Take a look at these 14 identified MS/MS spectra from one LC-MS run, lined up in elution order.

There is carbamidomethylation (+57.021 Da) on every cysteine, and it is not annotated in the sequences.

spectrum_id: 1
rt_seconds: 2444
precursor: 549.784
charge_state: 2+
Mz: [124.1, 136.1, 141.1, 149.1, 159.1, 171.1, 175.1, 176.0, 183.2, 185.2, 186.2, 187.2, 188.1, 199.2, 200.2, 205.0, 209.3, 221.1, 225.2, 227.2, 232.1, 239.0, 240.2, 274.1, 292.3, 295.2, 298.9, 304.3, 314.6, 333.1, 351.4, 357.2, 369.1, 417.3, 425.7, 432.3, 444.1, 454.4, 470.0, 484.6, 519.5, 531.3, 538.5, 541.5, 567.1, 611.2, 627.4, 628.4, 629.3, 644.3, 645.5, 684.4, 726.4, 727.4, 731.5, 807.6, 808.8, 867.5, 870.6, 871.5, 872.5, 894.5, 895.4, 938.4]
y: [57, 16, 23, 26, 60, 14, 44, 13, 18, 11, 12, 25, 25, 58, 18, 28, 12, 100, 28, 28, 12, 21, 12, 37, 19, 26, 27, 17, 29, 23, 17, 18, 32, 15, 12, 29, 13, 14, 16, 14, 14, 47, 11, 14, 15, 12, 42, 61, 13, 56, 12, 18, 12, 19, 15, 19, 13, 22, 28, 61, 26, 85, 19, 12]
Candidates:
1. GM[+15.9949]SYLVVTGR - 99%
Modified residues: oxidation on M2; Organism: Mycolicibacterium smegmatis
Interpreted peaks: 136.1: imm Y | 175.1: y1 | 187.2: b2-18 | 205.0: b2 | 232.1: y2 | 274.1: b3-18 | 333.1: y3 | 432.3: y4 | 531.3: y5 | 627.4: y6-17 | 644.3: y6 | 645.5: y6 isotope | 807.6: y7 | 867.5: b8 | 894.5: y8 | 895.4: y8 isotope

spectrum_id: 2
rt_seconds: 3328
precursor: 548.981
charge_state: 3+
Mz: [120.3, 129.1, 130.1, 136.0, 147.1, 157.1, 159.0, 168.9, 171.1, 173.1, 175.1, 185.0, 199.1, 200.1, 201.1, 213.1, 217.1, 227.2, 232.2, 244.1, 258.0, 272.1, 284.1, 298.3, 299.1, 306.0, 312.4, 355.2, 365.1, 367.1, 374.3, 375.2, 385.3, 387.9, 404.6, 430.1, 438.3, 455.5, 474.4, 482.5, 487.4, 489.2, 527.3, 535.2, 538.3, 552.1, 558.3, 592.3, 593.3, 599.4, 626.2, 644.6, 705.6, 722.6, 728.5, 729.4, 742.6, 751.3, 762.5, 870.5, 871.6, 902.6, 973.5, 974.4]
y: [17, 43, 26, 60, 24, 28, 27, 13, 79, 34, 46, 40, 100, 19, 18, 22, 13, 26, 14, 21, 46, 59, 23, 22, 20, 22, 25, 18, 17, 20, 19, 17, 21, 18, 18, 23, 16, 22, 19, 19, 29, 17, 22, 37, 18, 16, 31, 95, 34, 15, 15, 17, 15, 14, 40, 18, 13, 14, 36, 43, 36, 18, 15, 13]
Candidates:
1. VVLVTAAAGTGIGSTTAR - 90%
Modified residues: none; Organism: Mycolicibacterium smegmatis
Interpreted peaks: 157.1: y1-18 | 171.1: a2 | 175.1: y1 | 199.1: b2 | 284.1: a3 | 527.3: b12^2+ | 535.2: y5 | 592.3: y6 | 593.3: y6 isotope | 599.4: b14^2+ | 762.5: y8 | 973.5: y11-18

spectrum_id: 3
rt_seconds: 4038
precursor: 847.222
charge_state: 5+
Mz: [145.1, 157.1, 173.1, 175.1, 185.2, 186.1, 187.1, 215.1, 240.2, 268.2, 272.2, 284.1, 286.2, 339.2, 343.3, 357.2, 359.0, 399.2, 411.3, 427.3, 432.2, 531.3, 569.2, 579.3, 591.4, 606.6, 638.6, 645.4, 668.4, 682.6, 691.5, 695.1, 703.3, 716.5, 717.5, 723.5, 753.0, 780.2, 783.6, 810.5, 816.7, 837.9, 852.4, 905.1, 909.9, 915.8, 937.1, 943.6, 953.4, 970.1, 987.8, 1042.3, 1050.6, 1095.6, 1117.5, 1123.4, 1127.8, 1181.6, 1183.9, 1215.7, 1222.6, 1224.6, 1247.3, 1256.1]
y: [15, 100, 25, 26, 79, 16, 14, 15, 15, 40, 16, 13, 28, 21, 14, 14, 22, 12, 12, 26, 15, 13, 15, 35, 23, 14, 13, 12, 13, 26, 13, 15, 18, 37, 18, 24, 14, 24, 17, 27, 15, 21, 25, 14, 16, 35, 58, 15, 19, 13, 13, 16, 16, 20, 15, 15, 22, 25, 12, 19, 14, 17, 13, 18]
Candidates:
1. ALTAVSDQTHITSVPSIEQGNNDSHAIGLGQM[+15.9949]NLHGYLAR - 90%
Modified residues: oxidation on M32; Organism: Mycolicibacterium smegmatis
Interpreted peaks: 157.1: y1-18 or a2 | 175.1: y1 | 185.2: b2 | 268.2: b3-18 | 286.2: b3 | 339.2: b4-18 | 357.2: b4 | 579.3: y5 | 695.1: y12^2+ | 716.5: y6 | 717.5: y6 isotope | 723.5: y13^2+ | 937.1: y26^3+ | 943.6: y8 | 970.1: y27^3+ | 1127.8: y21^2+ | 1224.6: b24-18^2+ or y34-18^3+ | 1256.1: y23^2+

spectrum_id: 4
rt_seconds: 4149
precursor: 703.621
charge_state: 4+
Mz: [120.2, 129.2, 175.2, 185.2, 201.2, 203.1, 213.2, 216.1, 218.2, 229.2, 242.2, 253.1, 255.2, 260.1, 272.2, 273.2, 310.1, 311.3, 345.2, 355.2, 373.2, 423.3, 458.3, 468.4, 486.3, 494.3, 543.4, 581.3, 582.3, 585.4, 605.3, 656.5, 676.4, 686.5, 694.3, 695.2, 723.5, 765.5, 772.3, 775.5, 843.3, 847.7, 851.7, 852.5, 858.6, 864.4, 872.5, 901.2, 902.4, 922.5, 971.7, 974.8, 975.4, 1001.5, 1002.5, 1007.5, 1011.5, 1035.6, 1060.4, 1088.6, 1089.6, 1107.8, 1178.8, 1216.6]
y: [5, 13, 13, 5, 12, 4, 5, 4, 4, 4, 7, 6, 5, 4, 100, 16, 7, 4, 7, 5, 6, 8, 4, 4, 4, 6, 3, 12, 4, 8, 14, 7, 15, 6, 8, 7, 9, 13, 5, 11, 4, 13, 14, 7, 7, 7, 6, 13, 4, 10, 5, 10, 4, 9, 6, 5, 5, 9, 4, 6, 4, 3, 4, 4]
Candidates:
1. LRDTVTGEESKLDVTGVFVAIGHDPR - 99%
Modified residues: none; Organism: Mycolicibacterium smegmatis
Interpreted peaks: 120.2: imm F | 175.2: y1 | 242.2: a2 | 255.2: y2-17 | 272.2: y2 | 458.3: a4 | 486.3: b4 | 581.3: y5 | 582.3: y5 isotope | 585.4: b5 | 676.4: y6-18 | 686.5: b6 | 694.3: y6 | 765.5: y7 | 847.7: b24^3+ | 851.7: b16^2+ | 864.4: y8 | 872.5: b8 | 901.2: b17^2+ | 974.8: b18^2+ | 1001.5: b9 | 1002.5: b9 isotope | 1011.5: y9 | 1088.6: b10 | 1089.6: b10 isotope | 1216.6: b11

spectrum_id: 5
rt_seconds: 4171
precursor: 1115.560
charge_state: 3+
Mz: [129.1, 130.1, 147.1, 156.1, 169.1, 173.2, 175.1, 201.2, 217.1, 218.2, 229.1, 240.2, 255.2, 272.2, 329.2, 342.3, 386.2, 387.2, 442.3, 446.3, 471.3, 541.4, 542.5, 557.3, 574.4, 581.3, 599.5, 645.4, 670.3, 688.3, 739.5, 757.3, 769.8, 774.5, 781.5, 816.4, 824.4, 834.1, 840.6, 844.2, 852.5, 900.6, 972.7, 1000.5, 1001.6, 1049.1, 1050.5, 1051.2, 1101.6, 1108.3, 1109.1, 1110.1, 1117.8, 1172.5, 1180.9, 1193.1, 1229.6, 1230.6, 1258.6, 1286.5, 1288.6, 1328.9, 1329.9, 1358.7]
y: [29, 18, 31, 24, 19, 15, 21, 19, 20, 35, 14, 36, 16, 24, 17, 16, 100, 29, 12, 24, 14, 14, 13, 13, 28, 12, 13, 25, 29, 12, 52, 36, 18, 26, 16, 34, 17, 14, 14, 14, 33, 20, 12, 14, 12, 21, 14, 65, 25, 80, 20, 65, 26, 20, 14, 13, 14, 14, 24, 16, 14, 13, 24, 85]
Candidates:
1. VTFGFTTPSRPAVLRPAGEDDGANGGSGPFPAAK - 90%
Modified residues: none; Organism: Mycolicibacterium smegmatis
Interpreted peaks: 129.1: y1-18 | 147.1: y1 | 173.2: a2 | 201.2: b2 | 218.2: y2 | 272.2: y3-17 | 386.2: y4 | 387.2: y4 isotope | 670.3: y7-17 | 739.5: b21^3+ | 774.5: y8 | 816.4: b15^2+ | 1049.1: y32^3+ | 1050.5: b20^2+ | 1108.3: b21^2+ | 1172.5: b23^2+ | 1286.5: b26^2+ | 1329.9: b27^2+

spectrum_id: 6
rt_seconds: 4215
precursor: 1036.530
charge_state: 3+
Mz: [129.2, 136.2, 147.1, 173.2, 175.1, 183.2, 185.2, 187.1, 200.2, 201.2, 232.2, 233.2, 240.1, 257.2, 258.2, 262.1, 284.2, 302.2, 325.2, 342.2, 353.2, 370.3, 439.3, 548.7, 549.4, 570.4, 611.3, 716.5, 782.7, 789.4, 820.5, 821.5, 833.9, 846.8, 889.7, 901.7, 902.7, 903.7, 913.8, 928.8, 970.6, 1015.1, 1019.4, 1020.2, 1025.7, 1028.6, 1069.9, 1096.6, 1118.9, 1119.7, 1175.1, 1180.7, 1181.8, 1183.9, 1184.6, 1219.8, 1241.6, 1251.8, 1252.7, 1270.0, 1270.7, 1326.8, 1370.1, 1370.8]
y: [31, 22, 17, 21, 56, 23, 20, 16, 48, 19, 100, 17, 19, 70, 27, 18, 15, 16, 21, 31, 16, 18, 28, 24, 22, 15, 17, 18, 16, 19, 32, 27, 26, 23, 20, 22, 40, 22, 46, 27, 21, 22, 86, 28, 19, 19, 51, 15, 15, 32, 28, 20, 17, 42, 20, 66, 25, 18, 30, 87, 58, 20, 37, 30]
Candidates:
1. AQGISITAEVTPHHLLLDDSRLETYDGR - 99%
Modified residues: none; Organism: Mycolicibacterium smegmatis
Interpreted peaks: 136.2: imm Y | 175.1: y1 | 200.2: b2 | 232.2: y2 | 240.1: b3-17 | 257.2: b3 | 353.2: b4-17 | 370.3: b4 | 439.3: b5-18 | 570.4: b6 | 611.3: y5 | 833.9: y14^2+ | 846.8: y22^3+ | 913.8: y24^3+ | 970.6: b10 or y16^2+ | 1019.4: y17^2+ | 1069.9: y18^2+ | 1096.6: y9 | 1183.9: y20^2+ | 1184.6: b22^2+ | 1270.0: y22^2+ | 1370.1: y24^2+

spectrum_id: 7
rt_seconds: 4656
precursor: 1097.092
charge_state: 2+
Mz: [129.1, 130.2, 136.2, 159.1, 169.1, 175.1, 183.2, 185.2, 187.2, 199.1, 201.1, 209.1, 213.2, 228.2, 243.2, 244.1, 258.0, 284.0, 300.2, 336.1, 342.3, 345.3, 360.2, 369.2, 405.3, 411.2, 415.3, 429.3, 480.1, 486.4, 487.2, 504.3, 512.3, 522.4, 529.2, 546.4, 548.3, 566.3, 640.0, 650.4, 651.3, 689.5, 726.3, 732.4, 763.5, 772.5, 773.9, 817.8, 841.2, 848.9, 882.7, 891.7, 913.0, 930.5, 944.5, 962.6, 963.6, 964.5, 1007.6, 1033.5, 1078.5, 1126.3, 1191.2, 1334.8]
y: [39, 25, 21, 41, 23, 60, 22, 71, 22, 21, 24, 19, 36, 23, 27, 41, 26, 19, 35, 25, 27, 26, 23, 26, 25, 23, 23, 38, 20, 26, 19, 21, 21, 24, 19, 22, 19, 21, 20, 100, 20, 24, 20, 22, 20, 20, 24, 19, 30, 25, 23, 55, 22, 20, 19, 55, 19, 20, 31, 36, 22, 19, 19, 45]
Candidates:
1. SVLEETSLSDVAAGALPAHVVK - 90%
Modified residues: none; Organism: Mycolicibacterium smegmatis
Interpreted peaks: 129.1: y1-18 | 159.1: a2 | 169.1: b2-18 | 187.2: b2 | 228.2: y2-18 | 300.2: b3 | 345.3: y3 | 411.2: b4-18 | 429.3: b4 | 650.4: y6 | 651.3: y6 isotope | 763.5: y7 | 891.7: y9 | 962.6: y10 | 963.6: y10 isotope | 1033.5: y11 | 1334.8: y14

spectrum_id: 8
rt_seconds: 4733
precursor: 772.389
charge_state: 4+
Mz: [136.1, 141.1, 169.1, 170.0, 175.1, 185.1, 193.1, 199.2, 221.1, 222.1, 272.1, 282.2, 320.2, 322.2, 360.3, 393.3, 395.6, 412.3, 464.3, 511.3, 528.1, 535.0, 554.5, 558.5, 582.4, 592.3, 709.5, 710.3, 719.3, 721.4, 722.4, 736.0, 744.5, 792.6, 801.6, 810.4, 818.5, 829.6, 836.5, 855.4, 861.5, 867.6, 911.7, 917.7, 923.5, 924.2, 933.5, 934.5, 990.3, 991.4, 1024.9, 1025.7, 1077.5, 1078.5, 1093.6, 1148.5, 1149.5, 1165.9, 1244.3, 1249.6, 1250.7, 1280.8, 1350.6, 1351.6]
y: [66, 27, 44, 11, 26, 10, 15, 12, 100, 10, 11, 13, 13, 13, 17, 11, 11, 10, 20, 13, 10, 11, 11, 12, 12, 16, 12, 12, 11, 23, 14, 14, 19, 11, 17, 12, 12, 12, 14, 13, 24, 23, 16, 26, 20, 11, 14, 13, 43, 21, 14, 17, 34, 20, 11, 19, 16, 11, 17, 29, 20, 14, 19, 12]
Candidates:
1. YGVPALGTAAHAYTLLHTTASGPDEQAAFR - 99%
Modified residues: none; Organism: Mycolicibacterium smegmatis
Interpreted peaks: 136.1: imm Y | 175.1: y1 | 193.1: a2 | 221.1: b2 | 320.2: b3 | 322.2: y2 | 393.3: y3 | 464.3: y4 | 592.3: y5 | 721.4: y6 | 836.5: y7 | 923.5: y27^3+ | 933.5: y8 | 990.3: y9 | 991.4: y9 isotope | 1024.9: y19^2+ | 1077.5: y10 | 1078.5: y10 isotope | 1093.6: y20^2+ | 1148.5: y11 | 1149.5: y11 isotope | 1249.6: y12 | 1250.7: y12 isotope | 1350.6: y13 | 1351.6: y13 isotope

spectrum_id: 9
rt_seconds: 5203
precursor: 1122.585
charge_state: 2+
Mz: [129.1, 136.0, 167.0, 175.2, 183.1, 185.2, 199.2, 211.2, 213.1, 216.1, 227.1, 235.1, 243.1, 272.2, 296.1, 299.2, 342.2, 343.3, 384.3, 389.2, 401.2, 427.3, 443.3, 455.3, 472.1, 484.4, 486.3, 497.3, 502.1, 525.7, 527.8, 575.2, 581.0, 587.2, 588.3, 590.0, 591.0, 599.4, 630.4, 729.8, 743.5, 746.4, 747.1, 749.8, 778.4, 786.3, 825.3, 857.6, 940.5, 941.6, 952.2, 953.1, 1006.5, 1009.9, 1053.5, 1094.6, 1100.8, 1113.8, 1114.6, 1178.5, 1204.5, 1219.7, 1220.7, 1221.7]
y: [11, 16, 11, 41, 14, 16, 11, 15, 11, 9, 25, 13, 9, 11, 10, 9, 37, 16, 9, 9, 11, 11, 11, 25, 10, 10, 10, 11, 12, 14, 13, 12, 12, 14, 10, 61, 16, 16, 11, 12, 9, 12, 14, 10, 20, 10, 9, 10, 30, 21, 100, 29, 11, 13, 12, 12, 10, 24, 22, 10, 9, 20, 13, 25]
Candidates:
1. LLDLLGQPTDERDFSAIANR - 90%
Modified residues: none; Organism: Mycolicibacterium smegmatis
Interpreted peaks: 175.2: y1 | 199.2: a2 | 227.1: b2 | 272.2: y2-17 | 342.2: b3 | 427.3: a4 | 455.3: b4 | 590.0: y10^2+ | 746.4: y13^2+ | 778.4: y7 | 952.2: y17^2+ | 1113.8: prec-18^2+ | 1178.5: y10

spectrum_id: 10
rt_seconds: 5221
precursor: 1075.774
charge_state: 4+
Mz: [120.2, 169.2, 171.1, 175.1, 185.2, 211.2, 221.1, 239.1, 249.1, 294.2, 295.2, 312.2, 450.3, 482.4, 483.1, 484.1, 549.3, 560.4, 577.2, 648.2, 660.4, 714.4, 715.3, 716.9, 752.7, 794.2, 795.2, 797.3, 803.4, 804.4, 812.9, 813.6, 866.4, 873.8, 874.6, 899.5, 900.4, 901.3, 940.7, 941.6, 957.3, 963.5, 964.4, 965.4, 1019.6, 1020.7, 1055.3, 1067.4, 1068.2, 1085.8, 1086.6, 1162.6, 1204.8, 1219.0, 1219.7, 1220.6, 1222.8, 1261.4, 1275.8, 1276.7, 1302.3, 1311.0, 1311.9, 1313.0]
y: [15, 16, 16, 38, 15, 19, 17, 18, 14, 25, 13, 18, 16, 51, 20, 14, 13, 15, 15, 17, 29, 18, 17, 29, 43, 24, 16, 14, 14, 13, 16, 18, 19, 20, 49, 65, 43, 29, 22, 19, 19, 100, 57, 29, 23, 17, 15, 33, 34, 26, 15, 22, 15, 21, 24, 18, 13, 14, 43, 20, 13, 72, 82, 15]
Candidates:
1. AVQDYHPAHWNLATAADLGHPGLIAPLTFTSAPAM[+15.9949]ACNQR - 90%
Modified residues: oxidation on M35; Organism: Mycolicibacterium smegmatis
Interpreted peaks: 120.2: imm F | 171.1: b2 | 175.1: y1 | 482.4: y8^2+ | 549.3: a5 | 560.4: b5-17 or y4-17 | 577.2: y4 or b5 | 648.2: y5 | 660.4: b11^2+ | 714.4: b6 | 716.9: b12^2+ | 752.7: b13^2+ | 866.4: y7 | 899.5: y26^3+ | 963.5: y8 | 964.4: y8 isotope | 1019.6: b9 | 1020.7: b9 isotope | 1222.8: y11 | 1311.0: b25^2+

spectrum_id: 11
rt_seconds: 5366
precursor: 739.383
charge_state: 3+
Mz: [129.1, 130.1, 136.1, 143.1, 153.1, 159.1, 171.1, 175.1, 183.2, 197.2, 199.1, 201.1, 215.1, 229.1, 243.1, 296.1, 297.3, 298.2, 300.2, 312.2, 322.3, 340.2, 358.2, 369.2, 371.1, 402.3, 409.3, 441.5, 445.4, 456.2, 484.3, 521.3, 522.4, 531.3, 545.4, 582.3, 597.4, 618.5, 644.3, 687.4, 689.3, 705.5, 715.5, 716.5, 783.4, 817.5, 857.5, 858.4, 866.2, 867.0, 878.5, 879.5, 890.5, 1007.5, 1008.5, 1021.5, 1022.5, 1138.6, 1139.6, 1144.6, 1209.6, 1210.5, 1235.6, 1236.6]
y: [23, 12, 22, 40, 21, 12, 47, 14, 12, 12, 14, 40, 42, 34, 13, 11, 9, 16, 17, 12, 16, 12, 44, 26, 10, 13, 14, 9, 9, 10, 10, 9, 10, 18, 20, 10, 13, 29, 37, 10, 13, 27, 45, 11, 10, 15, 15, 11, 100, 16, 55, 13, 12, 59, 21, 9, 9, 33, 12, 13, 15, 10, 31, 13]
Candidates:
1. AVESVPPTLLSTYFEHVNGR - 99%
Modified residues: none
Interpreted peaks: 136.1: imm Y | 143.1: a2 | 153.1: b2-18 | 171.1: b2 | 175.1: y1 | 215.1: y2-17 | 300.2: b3 | 369.2: b4-18 | 445.4: y4 | 545.4: y14^3+ | 582.3: y5 | 817.5: y14^2+ | 866.2: y15^2+ | 1007.5: b10 | 1008.5: b10 isotope | 1021.5: y8 or b19^2+ | 1209.6: y10 | 1210.5: y10 isotope

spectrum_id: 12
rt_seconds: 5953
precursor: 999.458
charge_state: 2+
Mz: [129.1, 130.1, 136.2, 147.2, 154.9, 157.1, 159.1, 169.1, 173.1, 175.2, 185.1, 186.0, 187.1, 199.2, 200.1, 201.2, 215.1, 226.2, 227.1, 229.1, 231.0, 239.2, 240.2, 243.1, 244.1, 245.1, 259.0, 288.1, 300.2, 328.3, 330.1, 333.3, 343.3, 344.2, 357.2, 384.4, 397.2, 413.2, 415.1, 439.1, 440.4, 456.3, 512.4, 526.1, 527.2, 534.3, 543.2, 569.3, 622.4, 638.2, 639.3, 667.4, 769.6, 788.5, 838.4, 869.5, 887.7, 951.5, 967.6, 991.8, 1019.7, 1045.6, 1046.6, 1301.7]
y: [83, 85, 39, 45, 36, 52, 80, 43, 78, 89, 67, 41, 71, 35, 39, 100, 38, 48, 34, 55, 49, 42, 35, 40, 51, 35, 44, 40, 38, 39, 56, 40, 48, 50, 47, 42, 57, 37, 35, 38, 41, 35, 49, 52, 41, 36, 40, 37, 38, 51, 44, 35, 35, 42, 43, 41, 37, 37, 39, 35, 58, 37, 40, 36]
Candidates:
1. LDDDSPADAFLAEAQTYR - 90%
Modified residues: none
Interpreted peaks: 136.2: imm Y | 157.1: y1-18 | 175.2: y1 | 201.2: a2 | 229.1: b2 | 344.2: b3 | 439.1: y3 | 638.2: y5 | 838.4: y7 | 951.5: y8

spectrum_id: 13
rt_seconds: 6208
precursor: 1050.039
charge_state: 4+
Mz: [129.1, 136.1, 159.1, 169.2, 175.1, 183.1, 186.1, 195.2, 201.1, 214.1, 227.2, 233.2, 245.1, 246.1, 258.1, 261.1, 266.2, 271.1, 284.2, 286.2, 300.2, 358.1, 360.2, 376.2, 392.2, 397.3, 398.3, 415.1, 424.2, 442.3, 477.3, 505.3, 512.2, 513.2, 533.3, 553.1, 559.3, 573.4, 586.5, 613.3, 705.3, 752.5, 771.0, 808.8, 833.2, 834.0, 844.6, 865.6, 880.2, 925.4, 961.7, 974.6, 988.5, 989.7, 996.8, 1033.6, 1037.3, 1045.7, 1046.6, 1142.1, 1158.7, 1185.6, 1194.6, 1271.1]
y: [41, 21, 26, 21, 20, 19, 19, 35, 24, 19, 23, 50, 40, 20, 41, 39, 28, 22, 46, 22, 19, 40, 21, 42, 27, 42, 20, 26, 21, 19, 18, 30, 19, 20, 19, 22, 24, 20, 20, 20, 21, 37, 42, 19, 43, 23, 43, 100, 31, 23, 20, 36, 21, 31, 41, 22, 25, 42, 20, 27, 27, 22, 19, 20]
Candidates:
1. LFDELGVNVNNGLSDLYDKIEALPASQREEIIEDLHK - 90%
Modified residues: none; Organism: Mycolicibacterium smegmatis
Interpreted peaks: 129.1: y1-18 | 136.1: imm Y | 233.2: a2 | 261.1: b2 | 266.2: y2-18 | 284.2: y2 | 376.2: b3 | 397.3: y3 | 477.3: a4 | 505.3: b4 | 512.2: y4 | 833.2: y14^2+ or y21^3+ | 989.7: y17^2+ or b18^2+ | 1045.7: prec-18^4+ | 1142.1: y30^3+ | 1158.7: y20-18^2+

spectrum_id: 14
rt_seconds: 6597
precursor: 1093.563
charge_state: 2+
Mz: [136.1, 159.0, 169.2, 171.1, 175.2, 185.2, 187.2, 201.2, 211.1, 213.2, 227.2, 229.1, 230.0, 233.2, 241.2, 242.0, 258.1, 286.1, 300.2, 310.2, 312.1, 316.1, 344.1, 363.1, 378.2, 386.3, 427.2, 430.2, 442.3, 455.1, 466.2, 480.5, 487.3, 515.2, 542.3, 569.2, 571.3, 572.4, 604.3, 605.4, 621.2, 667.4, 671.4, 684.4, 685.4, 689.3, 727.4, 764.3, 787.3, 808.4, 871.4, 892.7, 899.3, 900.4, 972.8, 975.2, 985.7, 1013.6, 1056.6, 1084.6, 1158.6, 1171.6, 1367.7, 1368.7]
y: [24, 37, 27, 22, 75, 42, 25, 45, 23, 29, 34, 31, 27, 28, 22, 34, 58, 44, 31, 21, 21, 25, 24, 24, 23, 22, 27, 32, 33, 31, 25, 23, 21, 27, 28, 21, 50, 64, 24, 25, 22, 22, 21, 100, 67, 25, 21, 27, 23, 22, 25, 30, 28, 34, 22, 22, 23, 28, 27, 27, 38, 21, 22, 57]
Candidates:
1. WVSQFGNPLTWADLPWLR - 90%
Modified residues: none; Organism: Mycolicibacterium smegmatis
Interpreted peaks: 175.2: y1 | 258.1: a2 | 286.1: b2 | 571.3: y4 | 667.4: y5-17 | 684.4: y5 | 899.3: b8-17 | 1056.6: y8 | 1084.6: prec-18^2+ | 1367.7: y11

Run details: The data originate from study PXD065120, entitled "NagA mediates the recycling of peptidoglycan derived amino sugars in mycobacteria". Taxon: Mycolicibacterium smegmatis. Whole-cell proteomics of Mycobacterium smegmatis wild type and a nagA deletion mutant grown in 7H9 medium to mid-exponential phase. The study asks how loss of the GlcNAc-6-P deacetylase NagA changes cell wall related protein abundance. Cells grown in 7H9 to OD600 0.8, lysed by lysozyme, bead-beating and sonication; proteins run briefly on SDS-PAGE, in-gel trypsin digestion; nanoLC on Orbitrap Fusion, HCD, label-free. Sample conditions: material: whole cells; medium: Middlebrook 7H9; time: mid-exponential phase (OD600 0.8); genotype: wild type. The sample was digested using trypsin. MS/MS acquired on Orbitrap Fusion. The fragment scans are low resolution (about ±0.5 m/z).